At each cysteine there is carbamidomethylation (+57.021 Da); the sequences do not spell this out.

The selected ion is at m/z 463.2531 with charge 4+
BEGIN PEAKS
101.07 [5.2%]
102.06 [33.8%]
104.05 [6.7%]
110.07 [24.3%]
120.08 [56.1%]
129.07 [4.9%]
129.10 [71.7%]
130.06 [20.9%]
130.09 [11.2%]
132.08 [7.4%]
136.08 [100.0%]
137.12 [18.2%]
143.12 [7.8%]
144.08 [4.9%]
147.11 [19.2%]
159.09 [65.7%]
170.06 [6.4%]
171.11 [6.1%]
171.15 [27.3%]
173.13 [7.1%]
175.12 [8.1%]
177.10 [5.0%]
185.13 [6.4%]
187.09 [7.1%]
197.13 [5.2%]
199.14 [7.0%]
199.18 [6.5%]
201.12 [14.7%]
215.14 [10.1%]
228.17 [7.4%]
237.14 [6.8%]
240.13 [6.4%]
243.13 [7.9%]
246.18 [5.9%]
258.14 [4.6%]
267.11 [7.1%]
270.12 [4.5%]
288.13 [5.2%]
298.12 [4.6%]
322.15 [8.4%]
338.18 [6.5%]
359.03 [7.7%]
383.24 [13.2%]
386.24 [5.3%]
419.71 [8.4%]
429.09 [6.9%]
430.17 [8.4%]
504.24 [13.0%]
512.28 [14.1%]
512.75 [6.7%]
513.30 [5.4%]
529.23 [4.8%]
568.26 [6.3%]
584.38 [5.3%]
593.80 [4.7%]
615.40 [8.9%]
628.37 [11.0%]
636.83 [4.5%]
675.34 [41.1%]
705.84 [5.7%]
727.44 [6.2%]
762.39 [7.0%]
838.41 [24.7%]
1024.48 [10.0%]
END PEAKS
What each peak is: y1 +K at 147.11, y2 +V at 246.18, y3 +H at 383.24, y4 +E at 512.28, y5 +Y at 675.34, y5²⁺ at 338.18, y6 +Y at 838.41, y6²⁺ at 419.71, y7 +W at 1024.48, y7²⁺ at 512.75, y11²⁺ at 705.84, y12²⁺ +I at 762.39, b2 +VV at 199.14, b6 at 584.38, y1-H2O at 129.10, y1-NH3 at 130.09, y2-H2O at 228.17, y7-NH3²⁺ at 504.24, y8-H2O²⁺ at 568.26, a2 at 171.15, int IG-CO at 143.12, int IG at 171.11, int SL-CO at 173.13, int SL at 201.12, int LE-CO at 215.14, int HV at 237.14, int IGS-H2O at 240.13, int LE at 243.13, int IGS at 258.14, int EH at 267.11, int KIGS at 386.24, int YEH at 430.17, imm. E at 102.06, imm. H at 110.07, imm. Y at 136.08, imm. W at 159.09
Hits:
1) VVKIGSLEWYYEHVK, 99%
Modified residues: none | Error: +3.2 ppm | Intensity explained: 71% | Cleavages seen: 11 of 14 | From protein: Melanophilin (MLPH, Q9BV36) | Residues: 112-126 | Protein's organism: Homo sapiens | Measured neutral mass: 1848.983 Da

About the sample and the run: Sample organism: Homo sapiens. Sample details: material: prostate tissue (FFPE radical prostatectomy); extract: whole cell protein extract, SAX fractionated; method: Super-SILAC spike-in reference, Q Exactive. enzyme=trypsin. The experiment used HCD for fragmentation.